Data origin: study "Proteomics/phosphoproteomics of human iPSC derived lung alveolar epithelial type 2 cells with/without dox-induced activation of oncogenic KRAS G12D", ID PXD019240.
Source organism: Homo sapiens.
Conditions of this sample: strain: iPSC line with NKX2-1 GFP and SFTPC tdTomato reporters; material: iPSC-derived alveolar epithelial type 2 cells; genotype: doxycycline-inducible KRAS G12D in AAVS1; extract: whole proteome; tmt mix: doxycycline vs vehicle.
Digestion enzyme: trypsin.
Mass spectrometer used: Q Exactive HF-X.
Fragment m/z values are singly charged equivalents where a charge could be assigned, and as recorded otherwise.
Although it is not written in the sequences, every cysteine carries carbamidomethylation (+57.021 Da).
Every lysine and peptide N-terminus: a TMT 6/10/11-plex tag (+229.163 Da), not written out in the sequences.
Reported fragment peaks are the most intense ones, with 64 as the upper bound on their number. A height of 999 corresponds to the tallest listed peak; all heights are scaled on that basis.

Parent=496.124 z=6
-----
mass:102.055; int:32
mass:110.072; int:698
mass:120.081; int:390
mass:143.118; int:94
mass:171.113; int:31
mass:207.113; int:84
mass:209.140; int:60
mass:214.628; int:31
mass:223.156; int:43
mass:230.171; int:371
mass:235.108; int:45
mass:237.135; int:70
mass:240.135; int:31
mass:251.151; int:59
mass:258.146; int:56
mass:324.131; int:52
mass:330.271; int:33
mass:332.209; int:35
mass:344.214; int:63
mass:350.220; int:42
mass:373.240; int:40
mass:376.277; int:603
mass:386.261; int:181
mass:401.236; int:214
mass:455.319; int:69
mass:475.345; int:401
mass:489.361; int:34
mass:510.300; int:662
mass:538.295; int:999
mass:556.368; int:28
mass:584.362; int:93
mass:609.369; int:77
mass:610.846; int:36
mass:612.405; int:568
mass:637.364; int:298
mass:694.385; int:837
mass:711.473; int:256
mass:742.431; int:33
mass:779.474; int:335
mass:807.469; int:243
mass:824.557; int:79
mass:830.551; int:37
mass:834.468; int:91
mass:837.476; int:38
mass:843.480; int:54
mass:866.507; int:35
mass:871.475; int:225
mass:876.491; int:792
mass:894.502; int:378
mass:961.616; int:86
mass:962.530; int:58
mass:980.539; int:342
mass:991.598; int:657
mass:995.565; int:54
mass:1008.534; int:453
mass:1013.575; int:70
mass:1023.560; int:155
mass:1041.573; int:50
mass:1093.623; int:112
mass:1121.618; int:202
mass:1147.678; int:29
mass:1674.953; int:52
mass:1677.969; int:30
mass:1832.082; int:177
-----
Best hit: NGHVGISFVPKETGEHLVHVK
Probability: 0.99
PTMs: only the fixed ones
Calculated mass: 2970.7012 Da
Intensity explained: 80%
Bonds covered: 16 of 20
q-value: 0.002
Protein: Filamin-A (FLNA, P21333)
Location: 2004-2024
Protein's organism: Homo sapiens
Observed mass: 2970.700 Da
Residues the ladder does not order: P10-T13, G14-E15
Labelled peaks: imm E = 102.055, imm H = 110.072, imm F = 120.081, internal-GI-CO = 143.118, internal-GI = 171.113, internal-SF-CO = 207.113, internal-HV-CO = 209.140, internal-HL-CO = 223.156, whole tag = 230.171, internal-SF = 235.108, internal-HV = 237.135, internal-GIS-H2O = 240.135, internal-HL = 251.151, internal-GIS = 258.146, internal-GEH = 324.131, b(1) = 344.214, internal-HLV = 350.220, a(2) = 373.240, y(1) = 376.277, b(2) = 401.236, internal-PK = 455.319, y(2) = 475.345, a(3) = 510.300, b(3) = 538.295, internal-PKE = 584.362, a(4) = 609.369, y(3) = 612.405, b(4) = 637.364, b(5) = 694.385, y(4) = 711.473, internal-PKETG = 742.431, a(6) = 779.474, b(6) = 807.469, y(5) = 824.557, a(7) = 866.507, internal-PKETGE = 871.475, b(7)-H2O = 876.491, b(7) = 894.502, y(6) = 961.616, a(8) = 1013.575, b(8)-H2O = 1023.560, b(8) = 1041.573, y(8) = 1147.678, y(12) = 1832.082